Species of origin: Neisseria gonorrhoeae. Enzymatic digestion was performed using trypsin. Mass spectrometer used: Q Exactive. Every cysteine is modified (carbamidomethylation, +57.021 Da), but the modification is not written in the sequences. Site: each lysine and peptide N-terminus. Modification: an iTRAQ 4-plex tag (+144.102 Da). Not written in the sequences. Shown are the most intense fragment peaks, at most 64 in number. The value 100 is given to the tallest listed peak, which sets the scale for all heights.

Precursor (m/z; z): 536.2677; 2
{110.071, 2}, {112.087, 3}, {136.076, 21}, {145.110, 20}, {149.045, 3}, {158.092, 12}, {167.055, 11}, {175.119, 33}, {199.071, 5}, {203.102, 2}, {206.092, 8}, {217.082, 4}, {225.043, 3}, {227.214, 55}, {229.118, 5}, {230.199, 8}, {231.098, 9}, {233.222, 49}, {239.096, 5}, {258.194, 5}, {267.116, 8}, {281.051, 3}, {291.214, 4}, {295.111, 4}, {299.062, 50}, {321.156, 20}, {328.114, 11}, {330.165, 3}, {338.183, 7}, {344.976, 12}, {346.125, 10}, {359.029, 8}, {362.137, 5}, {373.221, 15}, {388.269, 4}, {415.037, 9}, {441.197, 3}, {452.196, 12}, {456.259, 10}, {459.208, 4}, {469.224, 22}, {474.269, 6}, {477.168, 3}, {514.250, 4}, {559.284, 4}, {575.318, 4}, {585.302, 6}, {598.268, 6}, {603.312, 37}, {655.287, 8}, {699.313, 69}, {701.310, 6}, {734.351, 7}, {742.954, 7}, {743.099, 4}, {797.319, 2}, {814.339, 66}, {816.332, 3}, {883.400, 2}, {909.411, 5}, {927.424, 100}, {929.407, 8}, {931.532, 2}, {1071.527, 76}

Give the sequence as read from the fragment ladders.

A neutral mass of 1070.521 Da follows from the precursor at m/z 536.2677 with charge 2+.

y fragments, read from the C-terminus, starting with one water and one proton (19.018):
y1 175.119: +156.101 = R
y2 338.183: +163.064 = Y
y3 469.224: +131.041 = M
y4 598.268: +129.044 = E
y5 699.313: +101.045 = T
y6 814.339: +115.026 = D
Whole peptide (MH+) minus the last y ion: 257.19 = L/I with the terminal +144.10

b ions: N-terminus first, starting mass one proton (1.007):
b1 258.194: +257.187 = L/I with the terminal +144.10
b2 373.221: +115.027 = D
b3 474.269: +101.048 = T
b4 603.312: +129.043 = E
b5 734.351: +131.039 = M
End of the b ladder to MH+ - H2O: 319.17 = a mass that would fit R + Y

Matched peptide: IDTEMYR. Calculated mass: 1070.519 Da. These steps cannot tell L from I.

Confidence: 0.99
Ions assigned:
ion	m/z
immonium R-NH3	112.09
immonium Y	136.08
intact tag	145.11
y1-NH3	158.09
y1	175.12
a1	230.20
b1	258.19
y2-NH3	321.16
internal DTE-H2O	328.11
y2	338.18
internal DTE	346.13
internal TEM	362.14
b2	373.22
y3-NH3	452.20
b3-H2O	456.26
y3	469.22
b3	474.27
internal DTEM	477.17
a4	575.32
b4-H2O	585.30
y4	598.27
b4	603.31
y5	699.31
b5	734.35
y6-NH3	797.32
y6	814.34
p	1071.53